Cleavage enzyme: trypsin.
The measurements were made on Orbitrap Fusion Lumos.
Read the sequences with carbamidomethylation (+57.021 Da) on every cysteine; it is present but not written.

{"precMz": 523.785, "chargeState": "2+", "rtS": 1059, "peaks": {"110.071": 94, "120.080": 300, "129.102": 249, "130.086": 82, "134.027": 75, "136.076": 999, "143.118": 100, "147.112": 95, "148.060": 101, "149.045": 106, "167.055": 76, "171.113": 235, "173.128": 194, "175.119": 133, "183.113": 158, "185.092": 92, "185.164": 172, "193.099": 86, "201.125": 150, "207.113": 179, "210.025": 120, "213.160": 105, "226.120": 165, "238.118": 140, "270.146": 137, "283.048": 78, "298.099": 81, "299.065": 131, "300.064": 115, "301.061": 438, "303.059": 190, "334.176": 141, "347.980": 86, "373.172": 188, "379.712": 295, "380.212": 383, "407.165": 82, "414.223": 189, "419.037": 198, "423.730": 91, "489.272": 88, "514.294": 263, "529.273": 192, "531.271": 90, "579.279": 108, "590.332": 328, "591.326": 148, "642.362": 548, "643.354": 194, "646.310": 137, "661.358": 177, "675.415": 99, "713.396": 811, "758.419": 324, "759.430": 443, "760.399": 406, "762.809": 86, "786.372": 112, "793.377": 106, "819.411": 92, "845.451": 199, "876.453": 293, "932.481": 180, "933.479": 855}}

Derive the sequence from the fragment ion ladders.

Precursor (2+) at m/z 523.785: neutral mass 1045.555 Da.

y ladder (C-terminus first), start = water + proton (19.018):
y1 148.060: +129.042 = E
y3 373.172: +225.112 = a mass that would fit P + Q
y4 529.273: +156.101 = R
y5 642.362: +113.089 = L/I
y6 713.396: +71.034 = A
y7 876.453: +163.057 = Y
y8 933.479: +57.026 = G
Mass difference, last y ion to MH+: 113.08 = L/I

Starting from a proton (1.007), the b series reads from the N-terminus:
b2 171.113: +170.106 = a mass that would fit A + V, or G + L/I
b3 334.176: +163.063 = Y

Result: LGYALR<gap 225.112>E, incomplete where a mass is shown. I and L are not distinguished.

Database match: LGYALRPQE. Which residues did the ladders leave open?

PQ accounts for the 225.112 gap (calc. 225.111).
The peptide's calculated mass is 1045.556 Da.

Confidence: 0.98
Assignments: 148.06 y1, 373.17 y3, 529.27 y4, 642.36 y5, 713.40 y6, 876.45 y7, 933.48 y8, 171.11 b2, 334.18 b3, 143.12 a2, 136.08 immonium Y